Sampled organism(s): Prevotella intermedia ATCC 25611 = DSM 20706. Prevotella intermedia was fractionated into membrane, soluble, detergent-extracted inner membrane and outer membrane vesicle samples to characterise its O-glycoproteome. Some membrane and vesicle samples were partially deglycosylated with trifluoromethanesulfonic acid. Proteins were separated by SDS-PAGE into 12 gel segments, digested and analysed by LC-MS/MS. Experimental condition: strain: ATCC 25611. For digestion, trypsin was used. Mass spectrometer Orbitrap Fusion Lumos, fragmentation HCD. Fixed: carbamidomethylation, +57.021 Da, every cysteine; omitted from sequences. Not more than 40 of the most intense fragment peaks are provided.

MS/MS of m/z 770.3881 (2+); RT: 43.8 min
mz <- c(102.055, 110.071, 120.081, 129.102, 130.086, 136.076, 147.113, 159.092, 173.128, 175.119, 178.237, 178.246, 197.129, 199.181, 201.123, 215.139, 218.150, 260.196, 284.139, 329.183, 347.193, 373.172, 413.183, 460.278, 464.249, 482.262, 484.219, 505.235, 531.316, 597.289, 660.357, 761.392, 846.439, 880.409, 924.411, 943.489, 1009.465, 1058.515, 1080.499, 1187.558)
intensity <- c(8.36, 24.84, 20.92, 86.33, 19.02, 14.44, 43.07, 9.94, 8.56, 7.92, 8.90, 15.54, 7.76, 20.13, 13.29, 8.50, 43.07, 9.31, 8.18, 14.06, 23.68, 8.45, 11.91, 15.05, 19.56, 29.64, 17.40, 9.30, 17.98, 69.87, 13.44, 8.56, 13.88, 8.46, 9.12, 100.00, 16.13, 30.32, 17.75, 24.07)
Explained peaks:
ion	m/z
y1+	147.11
y2+	218.15
y3+	347.19
y4+	460.28
y5+	531.32
y6+	660.36
y7+	846.44
y8+	943.49
y9+	1058.52
y10+	1187.56
b4+	482.26
b5+	597.29
b8+	1009.47
b8++	505.24
b9+	1080.50
y1-H2O+	129.10
y1-NH3+	130.09
y2-NH3+	201.12
y3-H2O+	329.18
b4-H2O+	464.25
a2+	197.13
internal PW	284.14
internal KED	373.17
internal PWE	413.18
internal PWEA	484.22
Imm-E	102.06
Imm-W	159.09
Proposed peptide: (-17.03)-QLKEDPWEAIEAK (very high, 99%)
Theoretical neutral mass: 1538.7617 Da
Mass error: -0.0 ppm
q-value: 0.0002
Residues the ladder does not order: Q1-K3